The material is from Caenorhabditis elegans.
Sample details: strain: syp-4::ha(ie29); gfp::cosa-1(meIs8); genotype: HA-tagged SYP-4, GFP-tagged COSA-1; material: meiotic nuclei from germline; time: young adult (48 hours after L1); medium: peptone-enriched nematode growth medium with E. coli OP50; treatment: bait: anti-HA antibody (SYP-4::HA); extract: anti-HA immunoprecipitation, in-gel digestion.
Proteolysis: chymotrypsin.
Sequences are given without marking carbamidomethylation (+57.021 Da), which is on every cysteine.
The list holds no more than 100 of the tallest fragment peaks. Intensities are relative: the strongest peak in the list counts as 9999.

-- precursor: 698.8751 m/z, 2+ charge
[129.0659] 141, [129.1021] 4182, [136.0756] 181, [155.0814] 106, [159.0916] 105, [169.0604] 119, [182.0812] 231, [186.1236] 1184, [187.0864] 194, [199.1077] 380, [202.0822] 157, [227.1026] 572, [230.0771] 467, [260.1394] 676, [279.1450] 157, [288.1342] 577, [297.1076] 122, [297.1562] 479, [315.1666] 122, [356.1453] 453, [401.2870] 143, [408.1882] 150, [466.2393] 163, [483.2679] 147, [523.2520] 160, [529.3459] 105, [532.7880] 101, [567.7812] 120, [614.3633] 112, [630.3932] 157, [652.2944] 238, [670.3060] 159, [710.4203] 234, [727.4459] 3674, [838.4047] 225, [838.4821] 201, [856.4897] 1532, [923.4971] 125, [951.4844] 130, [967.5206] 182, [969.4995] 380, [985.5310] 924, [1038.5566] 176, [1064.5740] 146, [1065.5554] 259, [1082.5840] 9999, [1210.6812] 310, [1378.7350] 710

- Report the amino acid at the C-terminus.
  That is leucine or isoleucine (L/I).

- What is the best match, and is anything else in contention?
  EGKPEEPTQRLL [99%]

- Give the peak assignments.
  m/z 169.06: b2-18
m/z 186.12: int. GK
m/z 199.11: int. PT
m/z 227.10: int. PE
m/z 297.16: b3-18
m/z 315.17: b3
m/z 356.15: int. PEE
m/z 401.29: y3
m/z 483.27: int. PTQR
m/z 523.25: b5-18
m/z 529.35: y4
m/z 532.79: y9-18^2+
m/z 567.78: b10-18^2+
m/z 630.39: y5
m/z 652.29: b6-18
m/z 670.31: b6
m/z 710.42: y6-17
m/z 727.45: y6
m/z 838.48: y7-18
m/z 856.49: y7
m/z 967.52: y8-18
m/z 985.53: y8
m/z 1064.57: y9-18
m/z 1065.56: y9-17
m/z 1082.58: y9
m/z 1210.68: y10

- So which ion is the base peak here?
  The peak at m/z 1082.5840 belongs to y9, i.e. the last 9 residues (PEEPTQRLL), charge 1+.

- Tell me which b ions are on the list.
  b3 and b6.

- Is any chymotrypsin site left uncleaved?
  It contains 1, located after L11.

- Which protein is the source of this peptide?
  Major facilitator superfamily (MFS) profile domain-containing protein (mct-2, Q9UAT3), residues 244 to 255.